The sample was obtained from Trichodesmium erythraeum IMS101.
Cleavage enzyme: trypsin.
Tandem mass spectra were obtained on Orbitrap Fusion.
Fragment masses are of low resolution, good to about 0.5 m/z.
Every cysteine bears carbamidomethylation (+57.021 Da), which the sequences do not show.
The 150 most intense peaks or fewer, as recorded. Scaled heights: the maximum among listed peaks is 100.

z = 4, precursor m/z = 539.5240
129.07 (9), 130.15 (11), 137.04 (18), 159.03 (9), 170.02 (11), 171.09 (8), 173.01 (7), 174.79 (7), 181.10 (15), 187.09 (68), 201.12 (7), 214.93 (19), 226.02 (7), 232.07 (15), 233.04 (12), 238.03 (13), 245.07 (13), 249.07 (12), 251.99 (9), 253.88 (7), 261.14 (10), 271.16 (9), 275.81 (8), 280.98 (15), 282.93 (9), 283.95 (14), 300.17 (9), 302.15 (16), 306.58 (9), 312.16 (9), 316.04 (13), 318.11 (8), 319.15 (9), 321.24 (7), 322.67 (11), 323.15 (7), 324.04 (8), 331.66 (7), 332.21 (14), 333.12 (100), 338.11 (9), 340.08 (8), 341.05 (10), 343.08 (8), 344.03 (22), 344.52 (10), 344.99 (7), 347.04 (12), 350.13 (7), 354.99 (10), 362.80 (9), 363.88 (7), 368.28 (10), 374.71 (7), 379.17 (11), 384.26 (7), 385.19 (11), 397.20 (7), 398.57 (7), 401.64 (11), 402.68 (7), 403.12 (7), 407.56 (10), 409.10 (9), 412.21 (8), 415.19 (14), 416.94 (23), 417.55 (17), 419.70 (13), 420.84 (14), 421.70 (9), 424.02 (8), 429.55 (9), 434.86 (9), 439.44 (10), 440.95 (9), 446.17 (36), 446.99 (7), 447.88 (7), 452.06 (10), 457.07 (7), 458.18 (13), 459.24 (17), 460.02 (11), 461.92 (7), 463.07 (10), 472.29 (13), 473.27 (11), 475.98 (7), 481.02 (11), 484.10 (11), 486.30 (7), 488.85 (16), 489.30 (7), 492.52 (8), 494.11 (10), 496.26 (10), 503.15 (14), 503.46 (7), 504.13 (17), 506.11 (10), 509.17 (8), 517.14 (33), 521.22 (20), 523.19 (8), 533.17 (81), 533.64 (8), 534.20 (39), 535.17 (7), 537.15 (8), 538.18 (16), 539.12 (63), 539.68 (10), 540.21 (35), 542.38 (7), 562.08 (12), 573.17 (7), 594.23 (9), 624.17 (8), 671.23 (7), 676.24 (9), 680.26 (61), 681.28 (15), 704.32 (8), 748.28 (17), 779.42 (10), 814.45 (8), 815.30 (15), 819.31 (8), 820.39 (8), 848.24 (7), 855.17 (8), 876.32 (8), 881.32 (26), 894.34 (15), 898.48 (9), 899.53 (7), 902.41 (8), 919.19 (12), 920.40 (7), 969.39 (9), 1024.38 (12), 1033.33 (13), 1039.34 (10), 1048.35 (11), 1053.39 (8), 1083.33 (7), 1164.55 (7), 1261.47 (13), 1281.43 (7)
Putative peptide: DVDKPFLM(ox)AVEDVFSITGR, probability 0.99
PTMs: oxidation on M8; Error: +0.1 ppm; Share of listed intensity explained: 27%; Backbone bonds with an ion: 10 of 18; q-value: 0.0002; Source protein: Elongation factor Tu (tuf, Q118Z2); Observed mass: 2154.067 Da
Peak identities:
187.09	a2
232.07	y2
316.04	y3-NH3
333.12	y3
446.17	y4
446.99	y4 isotope
458.18	b4
517.14	b9++
533.17	y5
537.15	b5-H2O
680.26	y6
681.28	y6 isotope
779.42	y7
815.30	b7
876.32	y8-H2O
894.34	y8
1033.33	b9
1261.47	b11